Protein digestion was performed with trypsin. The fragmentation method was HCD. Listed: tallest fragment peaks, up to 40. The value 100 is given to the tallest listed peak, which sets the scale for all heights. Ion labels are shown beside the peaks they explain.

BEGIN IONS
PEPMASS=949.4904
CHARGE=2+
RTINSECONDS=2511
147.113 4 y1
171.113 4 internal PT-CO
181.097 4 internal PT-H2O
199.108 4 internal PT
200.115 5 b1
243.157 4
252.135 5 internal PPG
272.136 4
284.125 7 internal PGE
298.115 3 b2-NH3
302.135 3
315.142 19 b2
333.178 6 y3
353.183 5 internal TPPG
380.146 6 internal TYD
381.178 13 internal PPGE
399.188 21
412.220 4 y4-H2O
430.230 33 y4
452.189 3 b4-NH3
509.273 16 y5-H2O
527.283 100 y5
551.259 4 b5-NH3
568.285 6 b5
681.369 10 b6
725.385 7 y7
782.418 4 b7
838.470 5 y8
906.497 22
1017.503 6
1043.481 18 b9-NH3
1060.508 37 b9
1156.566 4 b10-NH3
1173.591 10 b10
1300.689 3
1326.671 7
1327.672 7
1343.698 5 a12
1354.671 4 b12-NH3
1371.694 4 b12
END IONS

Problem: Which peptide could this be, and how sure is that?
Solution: [Carbamyl]-RDPGVITYDLPTPPGEK
ID confidence: 0.99

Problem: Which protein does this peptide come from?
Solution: Valine--tRNA ligase (VARS1, P26640), residues 273 to 289.

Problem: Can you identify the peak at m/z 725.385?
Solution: Ion y7 is the peak at m/z 725.385: the last 7 residues (PTPPGEK), charge 1+.

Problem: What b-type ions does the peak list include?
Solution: b1, b2, b5, b6, b7, b9, b10 and b12.